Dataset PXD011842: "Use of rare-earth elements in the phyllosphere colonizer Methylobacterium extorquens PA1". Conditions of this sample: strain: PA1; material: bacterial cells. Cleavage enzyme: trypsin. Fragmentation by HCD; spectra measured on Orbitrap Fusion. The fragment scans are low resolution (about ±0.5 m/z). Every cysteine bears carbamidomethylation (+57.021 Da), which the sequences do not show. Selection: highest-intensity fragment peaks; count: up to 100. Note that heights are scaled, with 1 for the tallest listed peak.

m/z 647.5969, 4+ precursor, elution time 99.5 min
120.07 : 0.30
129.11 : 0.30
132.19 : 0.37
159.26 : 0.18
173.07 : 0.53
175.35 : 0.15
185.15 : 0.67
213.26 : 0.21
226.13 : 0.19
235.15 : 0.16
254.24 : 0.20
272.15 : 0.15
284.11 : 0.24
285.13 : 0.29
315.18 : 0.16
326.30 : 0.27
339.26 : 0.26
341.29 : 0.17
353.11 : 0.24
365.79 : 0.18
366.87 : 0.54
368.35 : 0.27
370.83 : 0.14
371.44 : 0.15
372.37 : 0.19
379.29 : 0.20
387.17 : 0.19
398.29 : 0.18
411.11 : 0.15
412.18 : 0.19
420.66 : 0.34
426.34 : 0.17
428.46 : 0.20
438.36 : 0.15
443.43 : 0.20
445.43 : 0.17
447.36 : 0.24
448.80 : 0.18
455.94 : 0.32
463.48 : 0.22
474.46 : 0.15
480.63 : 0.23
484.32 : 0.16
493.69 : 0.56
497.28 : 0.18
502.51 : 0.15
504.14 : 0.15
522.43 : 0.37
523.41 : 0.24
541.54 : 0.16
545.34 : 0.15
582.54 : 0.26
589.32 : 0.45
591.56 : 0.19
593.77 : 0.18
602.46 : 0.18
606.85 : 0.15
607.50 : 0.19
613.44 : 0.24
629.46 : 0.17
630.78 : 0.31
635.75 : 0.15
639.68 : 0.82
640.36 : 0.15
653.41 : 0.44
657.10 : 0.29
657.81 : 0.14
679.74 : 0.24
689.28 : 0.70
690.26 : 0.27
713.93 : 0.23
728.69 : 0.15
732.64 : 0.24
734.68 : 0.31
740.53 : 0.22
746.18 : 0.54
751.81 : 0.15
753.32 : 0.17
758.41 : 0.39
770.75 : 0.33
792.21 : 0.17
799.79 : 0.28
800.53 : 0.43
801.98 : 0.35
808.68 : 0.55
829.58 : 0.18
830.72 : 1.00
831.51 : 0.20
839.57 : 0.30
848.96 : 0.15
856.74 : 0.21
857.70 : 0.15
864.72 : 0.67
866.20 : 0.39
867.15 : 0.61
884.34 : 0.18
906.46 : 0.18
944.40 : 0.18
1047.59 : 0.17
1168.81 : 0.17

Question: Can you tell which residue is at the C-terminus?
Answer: K, lysine.

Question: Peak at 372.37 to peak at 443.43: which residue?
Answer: Subtraction gives 71.06, which matches the residue mass of alanine (A) (71.04).

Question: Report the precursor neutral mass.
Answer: 2586.358 Da, where the mass equals 4 times (m/z − 1.00728).

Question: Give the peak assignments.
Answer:
  173.07 b2
  372.37 y3
  443.43 y4
  629.46 y6
  639.68 y19^3+ or y12^2+
  689.28 y13^2+
  758.41 b8
  801.98 y15^2+
  830.72 y16^2+
  866.20 y17^2+

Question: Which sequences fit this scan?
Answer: {"TALQDAASVAGLLVTTEAM(+15.99)VADAPKK": "secure"}

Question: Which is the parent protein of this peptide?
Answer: Chaperonin GroEL (groEL, A0A1S1NYT7), residues 503 to 528 (shared; other genes: 1).